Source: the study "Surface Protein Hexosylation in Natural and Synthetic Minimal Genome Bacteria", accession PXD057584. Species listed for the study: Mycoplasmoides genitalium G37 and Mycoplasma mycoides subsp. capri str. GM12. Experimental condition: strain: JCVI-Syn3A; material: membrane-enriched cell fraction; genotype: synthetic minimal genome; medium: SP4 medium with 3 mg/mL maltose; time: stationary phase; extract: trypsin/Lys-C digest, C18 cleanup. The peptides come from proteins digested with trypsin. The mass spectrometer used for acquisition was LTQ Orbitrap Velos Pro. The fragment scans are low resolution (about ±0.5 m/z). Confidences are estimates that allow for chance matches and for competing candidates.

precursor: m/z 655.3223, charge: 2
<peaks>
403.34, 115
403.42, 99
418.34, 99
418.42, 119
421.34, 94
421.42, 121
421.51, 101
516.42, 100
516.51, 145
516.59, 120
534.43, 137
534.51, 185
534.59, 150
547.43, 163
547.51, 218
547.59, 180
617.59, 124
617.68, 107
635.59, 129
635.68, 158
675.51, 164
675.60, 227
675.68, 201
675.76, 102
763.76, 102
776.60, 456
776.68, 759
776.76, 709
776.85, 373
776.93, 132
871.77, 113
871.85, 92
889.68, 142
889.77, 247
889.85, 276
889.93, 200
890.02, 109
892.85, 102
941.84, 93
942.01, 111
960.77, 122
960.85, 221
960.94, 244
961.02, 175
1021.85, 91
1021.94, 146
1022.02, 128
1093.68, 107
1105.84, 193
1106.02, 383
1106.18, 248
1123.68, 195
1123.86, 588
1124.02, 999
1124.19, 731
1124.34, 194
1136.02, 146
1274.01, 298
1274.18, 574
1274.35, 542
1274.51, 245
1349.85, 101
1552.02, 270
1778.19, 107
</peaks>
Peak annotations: 403.42 -> b4-H2O, 418.42 -> y4, 421.42 -> b4, 516.51 -> b5-H2O, 534.51 -> b5, 547.51 -> y5, 617.59 -> b6-H2O, 635.68 -> b6, 675.60 -> y6, 763.76 -> b7, 776.68 -> y7, 871.77 -> y8-H2O, 889.85 -> y8, 892.85 -> b8, 960.94 -> y9, 1021.94 -> b9, 1105.84 -> y10-H2O, 1124.02 -> y10, 1136.02 -> b11
Leading candidate: SVYALTQEEGGR (0.99)
Chemical formula: C55H88N16O21
Mass error: -0.7 ppm
Bonds covered: 9 of 11
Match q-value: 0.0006
Neutral mass: 1308.630 Da
Specificity: one end was not made by the enzyme